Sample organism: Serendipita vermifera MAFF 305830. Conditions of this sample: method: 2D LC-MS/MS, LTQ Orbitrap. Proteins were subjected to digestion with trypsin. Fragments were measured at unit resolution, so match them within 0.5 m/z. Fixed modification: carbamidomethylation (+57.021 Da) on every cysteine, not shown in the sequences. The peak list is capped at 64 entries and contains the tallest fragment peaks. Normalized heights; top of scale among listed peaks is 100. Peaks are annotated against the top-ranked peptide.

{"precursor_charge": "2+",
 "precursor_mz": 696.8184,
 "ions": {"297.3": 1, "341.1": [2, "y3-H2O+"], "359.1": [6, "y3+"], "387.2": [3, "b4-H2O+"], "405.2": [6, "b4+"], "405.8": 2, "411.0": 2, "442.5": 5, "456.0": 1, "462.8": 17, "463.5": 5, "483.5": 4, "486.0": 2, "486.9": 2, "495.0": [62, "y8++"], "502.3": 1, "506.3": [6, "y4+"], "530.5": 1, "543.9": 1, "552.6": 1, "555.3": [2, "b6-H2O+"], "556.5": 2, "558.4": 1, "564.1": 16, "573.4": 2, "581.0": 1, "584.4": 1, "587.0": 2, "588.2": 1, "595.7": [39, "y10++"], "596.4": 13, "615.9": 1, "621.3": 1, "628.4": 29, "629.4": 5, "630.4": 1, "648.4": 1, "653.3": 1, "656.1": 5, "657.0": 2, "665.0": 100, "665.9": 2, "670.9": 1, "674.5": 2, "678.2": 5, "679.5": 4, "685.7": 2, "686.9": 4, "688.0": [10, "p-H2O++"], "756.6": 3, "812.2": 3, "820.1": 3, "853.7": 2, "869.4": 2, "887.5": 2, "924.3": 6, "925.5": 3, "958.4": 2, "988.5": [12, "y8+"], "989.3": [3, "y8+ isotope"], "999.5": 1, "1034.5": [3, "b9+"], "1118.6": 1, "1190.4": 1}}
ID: SDSDPAKWM(ox)PSR 99%
Formula: C58H89N17O21S
Calculated monoisotopic mass: 1391.6140 Da
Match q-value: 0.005
From protein: GmrSD restriction endonucleases C-terminal domain-containing protein (M408DRAFT_52856, A0A0C3AST3)
Precursor neutral mass: 1391.622 Da